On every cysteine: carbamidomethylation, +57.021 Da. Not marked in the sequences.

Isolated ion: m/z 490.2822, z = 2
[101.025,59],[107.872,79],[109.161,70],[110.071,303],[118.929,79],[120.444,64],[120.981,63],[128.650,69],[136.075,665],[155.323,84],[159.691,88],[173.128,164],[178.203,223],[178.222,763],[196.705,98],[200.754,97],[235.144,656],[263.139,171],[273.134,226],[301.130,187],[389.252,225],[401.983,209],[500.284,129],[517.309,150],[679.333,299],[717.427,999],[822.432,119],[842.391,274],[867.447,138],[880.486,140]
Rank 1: VYSIQK[GG]K 50%; VYSIQKK[GG] 50%
Taxon: Homo sapiens | Precursor neutral mass: 978.550 Da
Explained peaks, taking the likeliest candidate:
[101.025,59] (?),[107.872,79] (?),[109.161,70] (?),[110.071,303] (?),[118.929,79] (?),[120.444,64] (?),[120.981,63] (?),[128.650,69] (?),[136.075,665] (Y immonium),[155.323,84] (?),[159.691,88] (?),[173.128,164] (?),[178.203,223] (?),[178.222,763] (?),[196.705,98] (?),[200.754,97] (?),[235.144,656] (a2+),[263.139,171] (b2+),[273.134,226] (?),[301.130,187] (?),[389.252,225] (y2+),[401.983,209] (?),[500.284,129] (y3-NH3+),[517.309,150] (y3+),[679.333,299] (?),[717.427,999] (y5+),[822.432,119] (?),[842.391,274] (?),[867.447,138] (?),[880.486,140] (y6+)

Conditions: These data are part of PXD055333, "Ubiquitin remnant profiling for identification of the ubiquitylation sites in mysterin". Source species: Homo sapiens. Sample details: strain: HEK293T; material: cells; genotype: mysterin RING finger mutant (H4014N) overexpression; extract: K-ε-GG ubiquitin remnant peptide enrichment. Proteolysis was carried out with trypsin. Acquisition: HCD on Orbitrap Fusion Lumos.